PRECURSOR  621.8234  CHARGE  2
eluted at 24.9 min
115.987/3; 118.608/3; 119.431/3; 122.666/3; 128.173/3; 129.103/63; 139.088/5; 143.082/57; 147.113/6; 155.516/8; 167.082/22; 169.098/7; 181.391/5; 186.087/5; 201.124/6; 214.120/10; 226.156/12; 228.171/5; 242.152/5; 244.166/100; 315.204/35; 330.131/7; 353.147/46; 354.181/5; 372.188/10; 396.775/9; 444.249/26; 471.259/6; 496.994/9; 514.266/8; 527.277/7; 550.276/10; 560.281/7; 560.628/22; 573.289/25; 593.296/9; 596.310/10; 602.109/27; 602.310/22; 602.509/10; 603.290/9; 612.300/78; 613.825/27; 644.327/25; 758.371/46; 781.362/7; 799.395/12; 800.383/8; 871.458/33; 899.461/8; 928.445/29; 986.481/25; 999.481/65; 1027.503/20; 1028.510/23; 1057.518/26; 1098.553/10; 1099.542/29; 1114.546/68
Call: KGADINAEEAPK (prob. 99%)
Modifications: none | Elemental formula: C52H87N15O20 | Precursor mass error: +5.7 ppm | Backbone bonds with an ion: 11 of 11 | Taxon: Homo sapiens | Order not shown by the fragments: none
Peak annotations: y1-H2O at 129.103; y1 at 147.113; b2-NH3 at 169.098; int(NA) at 186.087; y2-H2O at 226.156; y2 at 244.166; y3 at 315.204; int(AEE) at 330.131; b4-H2O at 354.181; b4 at 372.188; y4 at 444.249; y5 at 573.289; y6 at 644.327; y7 at 758.371; b8 at 799.395; y8 at 871.458; b9 at 928.445; y9 at 986.481; b10 at 999.481; y10 at 1057.518; y11 at 1114.546

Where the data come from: The origin of the sample is Homo sapiens. Fragmentation: HCD.